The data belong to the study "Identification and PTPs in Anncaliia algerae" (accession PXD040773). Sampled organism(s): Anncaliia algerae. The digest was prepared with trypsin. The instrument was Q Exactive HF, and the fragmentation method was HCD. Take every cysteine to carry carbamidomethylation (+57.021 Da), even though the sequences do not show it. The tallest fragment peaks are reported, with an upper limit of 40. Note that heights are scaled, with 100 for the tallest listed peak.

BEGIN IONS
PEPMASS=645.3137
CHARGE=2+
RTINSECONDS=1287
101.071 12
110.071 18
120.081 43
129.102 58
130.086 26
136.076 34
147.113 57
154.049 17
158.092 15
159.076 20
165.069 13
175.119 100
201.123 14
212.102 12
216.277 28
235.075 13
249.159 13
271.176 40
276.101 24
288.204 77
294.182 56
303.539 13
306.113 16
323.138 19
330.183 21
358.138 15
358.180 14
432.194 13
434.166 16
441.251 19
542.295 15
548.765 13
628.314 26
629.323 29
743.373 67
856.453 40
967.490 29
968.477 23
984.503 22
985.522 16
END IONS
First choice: ASM(ox)QINSTFFK (almost certain)
Chemical formula: C57H88N14O18S
Bond coverage: 9 of 10
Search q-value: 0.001
Organism: Anncaliia algerae
Measured neutral mass: 1288.613 Da
Labelled peaks:
y6: 743.373
y1-H2O: 129.102
y1: 147.113
y2: 294.182
imm. F: 120.081
y7: 856.453
y8-NH3: 967.490
y5: 629.323
y1-NH3: 130.086
int. M(ox)Q: 276.101
y8: 984.503
b2: 159.076
y3: 441.251
b3: 306.113
b4: 434.166
y4: 542.295
int. SM(ox): 235.075
imm. Q: 101.071